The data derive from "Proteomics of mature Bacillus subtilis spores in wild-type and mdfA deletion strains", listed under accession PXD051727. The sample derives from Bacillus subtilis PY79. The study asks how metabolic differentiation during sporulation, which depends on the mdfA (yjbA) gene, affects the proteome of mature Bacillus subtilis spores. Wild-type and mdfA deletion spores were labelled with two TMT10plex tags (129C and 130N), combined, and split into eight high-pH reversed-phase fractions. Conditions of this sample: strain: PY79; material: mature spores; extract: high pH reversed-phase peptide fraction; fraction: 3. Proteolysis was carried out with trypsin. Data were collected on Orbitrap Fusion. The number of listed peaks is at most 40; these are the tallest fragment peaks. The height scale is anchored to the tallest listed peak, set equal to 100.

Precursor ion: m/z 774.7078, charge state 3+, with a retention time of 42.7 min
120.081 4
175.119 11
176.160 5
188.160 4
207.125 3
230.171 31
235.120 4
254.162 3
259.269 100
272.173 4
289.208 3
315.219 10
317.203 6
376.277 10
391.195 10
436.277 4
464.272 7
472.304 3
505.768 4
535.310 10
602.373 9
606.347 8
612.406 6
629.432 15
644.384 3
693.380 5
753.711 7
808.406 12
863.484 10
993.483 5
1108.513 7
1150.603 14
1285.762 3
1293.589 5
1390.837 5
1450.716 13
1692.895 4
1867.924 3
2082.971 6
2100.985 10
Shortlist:
1. [+229.1629]-SFAASN[+0.9840]GQDFGM[+15.9949]K[+229.1629]DTDR	0.98
Chemical formula: C92[13C]8H154N24[15N]2O35S
Calculated monoisotopic mass: 2321.1000 Da
Mass error: +0.7 ppm
Explained intensity: 42%
Backbone bonds with an ion: 11 of 16
Protein's organism: Bacillus subtilis
Precursor neutral mass: 2321.102 Da
Fragment annotation: 120.08 is F immonium; 175.12 is y1; 230.17 is whole tag; 289.21 is a1; 317.20 is b1; 391.20 is y3; 436.28 is a2; 464.27 is b2; 535.31 is b3; 606.35 is b4; 693.38 is b5; 808.41 is b6; 863.48 is y5; 993.48 is b8; 1108.51 is b9; 1150.60 is y8-CH4SO; 1450.72 is y11-CH4SO; 1867.92 is b14-CH4SO